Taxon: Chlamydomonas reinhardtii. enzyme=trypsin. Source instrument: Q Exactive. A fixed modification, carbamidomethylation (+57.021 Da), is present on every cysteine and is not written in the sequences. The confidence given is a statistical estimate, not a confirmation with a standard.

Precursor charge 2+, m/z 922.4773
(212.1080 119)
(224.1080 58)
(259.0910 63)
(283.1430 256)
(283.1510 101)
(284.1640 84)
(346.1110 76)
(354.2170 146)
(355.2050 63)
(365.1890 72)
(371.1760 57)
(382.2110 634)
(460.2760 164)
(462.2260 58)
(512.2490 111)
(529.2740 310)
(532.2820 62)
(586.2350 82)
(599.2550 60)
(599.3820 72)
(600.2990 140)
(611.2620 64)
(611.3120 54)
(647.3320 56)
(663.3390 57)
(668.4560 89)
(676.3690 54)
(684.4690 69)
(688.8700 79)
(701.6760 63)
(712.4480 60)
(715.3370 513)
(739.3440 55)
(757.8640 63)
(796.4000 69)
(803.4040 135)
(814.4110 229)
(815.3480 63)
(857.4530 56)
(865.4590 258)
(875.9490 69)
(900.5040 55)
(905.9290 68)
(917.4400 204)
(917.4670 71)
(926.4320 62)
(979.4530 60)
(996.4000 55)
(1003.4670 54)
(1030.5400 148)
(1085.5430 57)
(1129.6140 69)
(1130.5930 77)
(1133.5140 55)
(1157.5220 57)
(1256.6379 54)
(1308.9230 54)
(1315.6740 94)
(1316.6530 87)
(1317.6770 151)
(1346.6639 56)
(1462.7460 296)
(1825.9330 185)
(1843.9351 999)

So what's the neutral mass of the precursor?
1842.940 Da; that is (m/z − 1.00728) times 2.

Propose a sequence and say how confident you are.
NPAVFGEVLNDVEELAK
Estimated confidence: confident, 99%
Next best: n/a

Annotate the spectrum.
460.2760 y4, 803.4040 y7, 917.4670 y8, 1030.5400 y9, 1129.6140 y10, 1315.6740 y12, 1462.7460 y13, 865.4590 y16²⁺, 283.1430 b3, 382.2110 b4, 529.2740 b5, 715.3370 b7, 814.4110 b8, 365.1890 b4-NH3, 512.2490 b5-NH3, 796.4000 b8-H2O, 354.2170 a4, 259.0910 int. EE

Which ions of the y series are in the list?
y4, y7, y8, y9, y10, y12, y13 and y16.

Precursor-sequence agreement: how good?
Expected m/z 922.4754; deviation +2.0 ppm.